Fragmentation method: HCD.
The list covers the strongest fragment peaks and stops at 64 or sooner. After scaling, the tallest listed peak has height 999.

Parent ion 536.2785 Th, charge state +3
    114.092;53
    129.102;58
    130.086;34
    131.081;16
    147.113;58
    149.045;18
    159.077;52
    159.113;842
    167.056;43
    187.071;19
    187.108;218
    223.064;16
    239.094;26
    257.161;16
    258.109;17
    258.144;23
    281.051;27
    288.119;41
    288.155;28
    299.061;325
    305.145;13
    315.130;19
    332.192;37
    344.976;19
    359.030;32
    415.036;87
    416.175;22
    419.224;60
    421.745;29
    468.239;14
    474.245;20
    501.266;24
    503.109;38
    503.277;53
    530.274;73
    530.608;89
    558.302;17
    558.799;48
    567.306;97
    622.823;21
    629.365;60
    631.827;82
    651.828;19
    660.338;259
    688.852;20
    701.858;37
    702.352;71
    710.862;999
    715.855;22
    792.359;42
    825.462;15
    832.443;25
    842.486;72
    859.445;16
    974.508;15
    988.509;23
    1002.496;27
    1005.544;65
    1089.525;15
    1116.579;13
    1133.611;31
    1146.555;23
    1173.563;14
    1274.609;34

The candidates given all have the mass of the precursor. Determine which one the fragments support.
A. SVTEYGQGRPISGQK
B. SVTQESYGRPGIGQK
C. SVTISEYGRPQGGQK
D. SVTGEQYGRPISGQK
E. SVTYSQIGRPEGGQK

Option D: SVTGEQYGRPISGQK. Match counts for b and y ions: 10 for A, 6 for B, 6 for C, 15 for D and 6 for E.

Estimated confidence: 99%
Annotation:
| m/z | ion |
|---|---|
| 129.102 | y1-18 |
| 130.086 | y1-17 |
| 131.081 | TG-28 internal |
| 147.113 | y1 |
| 159.077 | TG internal |
| 159.113 | a2 |
| 187.071 | GE internal |
| 187.108 | b2 |
| 257.161 | y2-18 |
| 258.109 | EQ internal |
| 258.144 | y2-17 |
| 288.119 | TGE internal |
| 288.155 | b3 |
| 315.130 | GEQ internal |
| 332.192 | y3 |
| 416.175 | TGEQ internal |
| 419.224 | y4 |
| 421.745 | y8^2 |
| 474.245 | y13^3 |
| 503.277 | y9^2 |
| 530.274 | p-18^3 |
| 530.608 | p-18^3 M+1 |
| 558.302 | y10-18^2 |
| 558.799 | y10-17^2 |
| 567.306 | y10^2 |
| 622.823 | y11-18^2 |
| 629.365 | y6 |
| 631.827 | y11^2 |
| 651.828 | y12-17^2 |
| 660.338 | y12^2 |
| 701.858 | y13-18^2 |
| 702.352 | y13-17^2 |
| 710.862 | y13^2 |
| 825.462 | y8-17 |
| 842.486 | y8 |
| 1005.544 | y9 |
| 1116.579 | y10-17 |
| 1133.611 | y10 |